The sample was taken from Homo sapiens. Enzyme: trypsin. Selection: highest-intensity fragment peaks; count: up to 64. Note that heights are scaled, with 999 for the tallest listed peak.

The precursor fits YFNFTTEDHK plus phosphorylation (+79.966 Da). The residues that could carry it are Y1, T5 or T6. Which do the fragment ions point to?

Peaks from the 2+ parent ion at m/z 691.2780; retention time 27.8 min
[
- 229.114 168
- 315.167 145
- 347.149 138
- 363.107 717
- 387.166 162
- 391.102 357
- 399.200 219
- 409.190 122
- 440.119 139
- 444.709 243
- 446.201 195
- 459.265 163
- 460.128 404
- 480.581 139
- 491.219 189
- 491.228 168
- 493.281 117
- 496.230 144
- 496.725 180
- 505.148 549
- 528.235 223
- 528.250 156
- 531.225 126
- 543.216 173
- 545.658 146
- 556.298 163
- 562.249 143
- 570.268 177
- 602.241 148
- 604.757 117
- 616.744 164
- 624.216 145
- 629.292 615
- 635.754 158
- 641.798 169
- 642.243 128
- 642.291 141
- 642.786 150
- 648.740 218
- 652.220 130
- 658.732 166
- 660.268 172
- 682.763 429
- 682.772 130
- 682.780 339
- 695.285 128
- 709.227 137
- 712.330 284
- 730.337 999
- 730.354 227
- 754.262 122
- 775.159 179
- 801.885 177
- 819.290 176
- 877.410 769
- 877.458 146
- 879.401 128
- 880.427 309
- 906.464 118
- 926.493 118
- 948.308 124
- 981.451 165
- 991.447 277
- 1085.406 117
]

Y(ph)FNFTTEDHK, modified at Y1. The modification must be on Y1, not on T5, to fit b3 at 505.148, y6 at 730.337 and y7 at 877.410. Placement on Y1 fits y5 at 629.292, y6 at 730.337 and y7 at 877.410; placement on T6 does not.

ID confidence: 99%
Fragment matches: 399.200: y3; 528.235: y4; 629.292: y5; 730.337: y6; 877.410: y7; 991.447: y8; 496.230: y8(2+); 391.102: b2; 505.148: b3; 652.220: b4; 712.330: y6-H2O; 363.107: a2; 642.291: precursor-H3PO4(2+); 682.763: precursor-NH3(2+); 409.190: internal FNF